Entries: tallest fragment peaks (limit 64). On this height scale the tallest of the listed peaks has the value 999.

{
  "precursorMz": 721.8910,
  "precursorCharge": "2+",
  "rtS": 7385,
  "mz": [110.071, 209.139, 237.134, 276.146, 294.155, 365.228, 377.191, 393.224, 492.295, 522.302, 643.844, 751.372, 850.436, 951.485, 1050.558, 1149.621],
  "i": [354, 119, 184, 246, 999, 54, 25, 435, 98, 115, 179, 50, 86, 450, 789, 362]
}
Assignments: Imm-H (110.071), int. VH-CO (209.139), int. VH (237.134), b3-H2O (276.146), b3 (294.155), a4 (365.228), b4 (393.224), b5 (492.295), y4 (522.302), y11 2+ (643.844), y6 (751.372), y7 (850.436), y8 (951.485), y9 (1050.558), y10 (1149.621)
Likeliest peptide: GVHVVTVNDYLAR
ID confidence: confident
Other contenders: none close
Chemical formula: C64H103N19O19
Intensity explained: 99%
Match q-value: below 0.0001
Measured neutral mass: 1441.767 Da

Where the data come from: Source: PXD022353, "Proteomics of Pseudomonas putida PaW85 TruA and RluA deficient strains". Sample organism: Pseudomonas putida KT2440. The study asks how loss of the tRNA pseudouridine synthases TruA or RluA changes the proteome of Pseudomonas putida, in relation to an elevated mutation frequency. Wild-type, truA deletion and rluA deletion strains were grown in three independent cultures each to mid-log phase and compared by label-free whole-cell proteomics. Sample conditions: strain: PaW85 (KT2440 isogenic); material: whole cells; genotype: truA deletion; medium: M9 glucose + casamino acids; time: mid-log phase. The peptides result from digestion with trypsin. Instrument: LTQ Orbitrap XL.